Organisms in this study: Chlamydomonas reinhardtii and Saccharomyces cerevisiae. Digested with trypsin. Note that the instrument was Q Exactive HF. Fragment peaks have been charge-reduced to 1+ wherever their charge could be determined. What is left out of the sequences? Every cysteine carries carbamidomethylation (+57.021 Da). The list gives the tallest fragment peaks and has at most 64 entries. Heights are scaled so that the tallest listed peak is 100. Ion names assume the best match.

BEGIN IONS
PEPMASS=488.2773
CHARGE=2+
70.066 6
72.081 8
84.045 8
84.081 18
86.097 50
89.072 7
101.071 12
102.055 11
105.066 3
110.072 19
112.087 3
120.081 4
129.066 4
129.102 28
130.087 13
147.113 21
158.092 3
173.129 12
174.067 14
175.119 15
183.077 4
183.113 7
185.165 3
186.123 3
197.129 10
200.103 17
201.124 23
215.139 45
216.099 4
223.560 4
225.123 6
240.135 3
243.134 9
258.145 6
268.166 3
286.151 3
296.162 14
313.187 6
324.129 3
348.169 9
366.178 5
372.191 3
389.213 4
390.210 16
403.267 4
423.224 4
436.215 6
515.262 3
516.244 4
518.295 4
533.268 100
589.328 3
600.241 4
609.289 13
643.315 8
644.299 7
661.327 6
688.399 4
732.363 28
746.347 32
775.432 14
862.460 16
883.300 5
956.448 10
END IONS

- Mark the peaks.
  147.113 -> y1 +K, 403.267 -> y4 +AGK, 518.295 -> y5 +D, 688.399 -> y7 +GI, 775.432 -> y8 +S, 862.460 -> y9 +S, 201.124 -> b2 +IS, 129.102 -> y1-H2O, 130.087 -> y1-NH3, 423.224 -> y9-NH3++, 183.113 -> b2-H2O, 173.129 -> a2, 240.135 -> int. SGI-H2O, 258.145 -> int. SGI, 372.191 -> int. DAGK, 84.081 -> Imm-K-NH3, 86.097 -> Imm-L/I

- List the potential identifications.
  ISSGIDAGKK (99%)

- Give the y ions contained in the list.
  y1, y4, y5, y7, y8 and y9.

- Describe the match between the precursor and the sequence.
  +0.4 ppm, based on a calculated m/z of 488.2771.

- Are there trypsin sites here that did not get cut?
  1 left uncut: after K9.

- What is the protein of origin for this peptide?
  Nucleolar protein NET1 (NET1, P47035, Saccharomyces cerevisiae), residues 257 to 266.